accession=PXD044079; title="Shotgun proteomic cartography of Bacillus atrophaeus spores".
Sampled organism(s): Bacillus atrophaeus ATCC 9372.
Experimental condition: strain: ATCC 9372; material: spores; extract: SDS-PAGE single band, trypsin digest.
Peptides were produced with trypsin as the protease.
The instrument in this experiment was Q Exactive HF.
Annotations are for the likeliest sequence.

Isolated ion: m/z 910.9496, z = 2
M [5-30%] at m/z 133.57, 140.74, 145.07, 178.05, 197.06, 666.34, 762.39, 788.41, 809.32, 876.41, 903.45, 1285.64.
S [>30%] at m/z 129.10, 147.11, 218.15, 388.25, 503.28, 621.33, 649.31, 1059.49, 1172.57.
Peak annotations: 147.11 y1, 218.15 y2, 388.25 y4, 503.28 y5, 666.34 y6, 1059.49 y9, 1172.57 y10, 1285.64 y11, 649.31 b5, 762.39 b6, 129.10 y1-18
Putative peptide: KYDEILYETYN[Deamidated]GIAK
Estimated probability: 99%
Chemical formula: C84H125N17O28
Calculated monoisotopic mass: 1819.8880 Da
Share of listed intensity explained: 70%
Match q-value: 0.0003
Source protein: 1,4-dihydroxy-2-naphthoyl-CoA synthase (menB, A0ABN3ZE98)
Location: 10-24
Taxon: Bacillus atrophaeus
Neutral mass: 1819.885 Da